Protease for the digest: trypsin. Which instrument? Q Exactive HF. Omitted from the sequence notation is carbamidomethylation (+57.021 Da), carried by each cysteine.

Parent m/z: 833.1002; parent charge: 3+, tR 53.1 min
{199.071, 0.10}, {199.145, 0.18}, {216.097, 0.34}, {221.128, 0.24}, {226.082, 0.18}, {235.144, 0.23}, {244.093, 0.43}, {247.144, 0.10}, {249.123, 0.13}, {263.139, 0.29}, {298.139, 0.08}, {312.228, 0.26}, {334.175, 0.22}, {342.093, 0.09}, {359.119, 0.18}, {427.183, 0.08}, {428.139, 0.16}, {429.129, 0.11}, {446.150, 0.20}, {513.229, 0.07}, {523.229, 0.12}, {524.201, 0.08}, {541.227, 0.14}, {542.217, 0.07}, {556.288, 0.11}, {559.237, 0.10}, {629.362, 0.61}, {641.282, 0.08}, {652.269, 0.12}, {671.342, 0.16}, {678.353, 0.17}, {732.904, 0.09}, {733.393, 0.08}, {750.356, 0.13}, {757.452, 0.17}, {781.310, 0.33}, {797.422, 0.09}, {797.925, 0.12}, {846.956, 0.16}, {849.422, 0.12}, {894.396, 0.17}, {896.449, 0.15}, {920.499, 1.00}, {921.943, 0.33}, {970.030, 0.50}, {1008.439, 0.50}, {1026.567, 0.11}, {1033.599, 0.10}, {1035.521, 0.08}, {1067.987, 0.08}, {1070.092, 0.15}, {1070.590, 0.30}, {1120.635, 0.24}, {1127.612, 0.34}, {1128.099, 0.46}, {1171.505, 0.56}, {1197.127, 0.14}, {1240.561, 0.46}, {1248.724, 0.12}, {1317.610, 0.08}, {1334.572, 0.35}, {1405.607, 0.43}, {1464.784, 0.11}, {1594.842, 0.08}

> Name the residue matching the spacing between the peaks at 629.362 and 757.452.
The peaks are 128.090 apart, matching lysine (K) with residue mass 128.095.

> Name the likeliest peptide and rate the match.
NEDSLVFVQ(deam)TDKSIYKPGQTVK
Chance of being right: 0.98

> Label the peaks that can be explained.
y6 = 629.362, y7 = 757.452, y9 = 1033.599, y10 = 1120.635, y11 = 1248.724, y13 = 1464.784, y13(2+) = 732.904, y14(2+) = 797.422, y15(2+) = 846.956, y16(2+) = 920.499, y17(2+) = 970.030, y18(2+) = 1026.567, y19(2+) = 1070.092, y20(2+) = 1127.612, b2 = 244.093, b3 = 359.119, b4 = 446.150, b5 = 559.237, b2-H2O = 226.082, b3-NH3 = 342.093, b4-H2O = 428.139, b4-NH3 = 429.129, b5-H2O = 541.227, b5-NH3 = 542.217, b6-NH3 = 641.282, a2 = 216.097, int(VF) = 247.144, y14(2+) 13C = 797.925, y19(2+) 13C = 1070.590

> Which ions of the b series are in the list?
b2, b3, b4 and b5.

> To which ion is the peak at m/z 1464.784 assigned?
m/z 1464.784 = y13; the last 13 residues (TDKSIYKPGQTVK), charge 1+.